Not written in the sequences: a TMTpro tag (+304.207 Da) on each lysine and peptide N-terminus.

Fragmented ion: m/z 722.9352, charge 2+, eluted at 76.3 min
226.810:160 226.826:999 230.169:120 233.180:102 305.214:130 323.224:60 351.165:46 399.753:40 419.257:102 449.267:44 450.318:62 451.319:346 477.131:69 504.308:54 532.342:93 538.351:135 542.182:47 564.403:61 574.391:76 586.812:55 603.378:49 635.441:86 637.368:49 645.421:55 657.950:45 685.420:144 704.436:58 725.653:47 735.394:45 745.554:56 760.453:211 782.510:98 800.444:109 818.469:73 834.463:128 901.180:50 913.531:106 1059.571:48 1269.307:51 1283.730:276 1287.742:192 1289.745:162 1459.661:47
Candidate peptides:
- NLLDFSK (confidence 0.50)
- NILDFSK (confidence 0.50)
Leucine and isoleucine cannot be told apart here.
Measured neutral mass: 1443.856 Da
Peak assignments for the first candidate: intact tag 305.214, b1 419.257, y1 451.319, b2 532.342, y2 538.351, b3 645.421, y3 685.420, b4 760.453, y4 800.444, y5 913.531

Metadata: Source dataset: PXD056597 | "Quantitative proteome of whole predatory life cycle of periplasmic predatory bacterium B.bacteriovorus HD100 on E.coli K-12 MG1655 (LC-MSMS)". The sample comes from Bdellovibrio bacteriovorus HD100. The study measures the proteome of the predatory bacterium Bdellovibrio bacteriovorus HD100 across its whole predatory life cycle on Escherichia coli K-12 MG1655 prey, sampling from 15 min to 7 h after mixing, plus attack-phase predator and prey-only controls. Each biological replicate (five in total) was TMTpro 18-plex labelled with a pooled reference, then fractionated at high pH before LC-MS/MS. Sample conditions: strain: HD100 and K-12 MG1655; material: cell pellet; genotype: wild type; medium: Ca/HEPES buffer. Proteins were subjected to digestion with trypsin. The mass spectrometer used for acquisition was Orbitrap Fusion Lumos.